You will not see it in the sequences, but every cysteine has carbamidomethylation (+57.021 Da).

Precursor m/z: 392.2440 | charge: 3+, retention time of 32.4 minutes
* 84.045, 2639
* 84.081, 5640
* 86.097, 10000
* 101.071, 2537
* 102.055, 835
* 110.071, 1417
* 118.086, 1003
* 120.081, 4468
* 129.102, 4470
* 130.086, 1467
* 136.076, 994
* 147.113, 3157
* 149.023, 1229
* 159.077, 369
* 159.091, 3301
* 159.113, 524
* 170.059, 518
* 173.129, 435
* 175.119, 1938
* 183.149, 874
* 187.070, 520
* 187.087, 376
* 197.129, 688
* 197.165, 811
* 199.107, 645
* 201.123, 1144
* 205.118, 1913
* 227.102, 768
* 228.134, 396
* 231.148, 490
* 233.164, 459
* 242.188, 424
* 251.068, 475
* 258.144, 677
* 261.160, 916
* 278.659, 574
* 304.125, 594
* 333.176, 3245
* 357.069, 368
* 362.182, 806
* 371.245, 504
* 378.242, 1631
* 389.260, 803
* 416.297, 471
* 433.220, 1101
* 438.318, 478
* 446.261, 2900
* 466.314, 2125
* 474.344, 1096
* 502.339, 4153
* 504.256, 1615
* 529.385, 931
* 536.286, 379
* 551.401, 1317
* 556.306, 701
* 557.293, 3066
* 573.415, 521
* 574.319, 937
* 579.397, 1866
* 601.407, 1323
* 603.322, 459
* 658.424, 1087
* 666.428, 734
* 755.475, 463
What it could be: {"KLFLVQLGEK": "confident"}
Precursor error: -1.7 ppm
Bond coverage: 6 of 9
Neutral mass: 1173.710 Da
Residues the ladder does not order: K1-L2, F3-L4, G8-E9
Peak labels: {"immonium E-H2O": 84.05, "immonium K-NH3": 84.08, "immonium L/I": 86.10, "immonium Q": 101.07, "immonium E": 102.06, "immonium F": 120.08, "y1-H2O": 129.10, "y1-NH3": 130.09, "y1": 147.11, "int. GE-CO": 159.08, "int. GE": 187.07, "int. VQ": 228.13, "int. LF-CO": 233.16, "b2": 242.19, "y2-H2O": 258.14, "int. LF": 261.16, "y5-H2O(2+)": 278.66, "y3": 333.18, "b3-H2O": 371.25, "y4": 446.26, "a4": 474.34, "b4": 502.34, "y5-H2O": 556.31, "y5-NH3": 557.29, "a5": 573.42, "y5": 574.32, "b5": 601.41}

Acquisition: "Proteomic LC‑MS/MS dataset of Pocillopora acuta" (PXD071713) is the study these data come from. The sample was obtained from Pocillopora acuta. The protein sample was treated with trypsin for digestion. Measured on Q Exactive HF (HCD).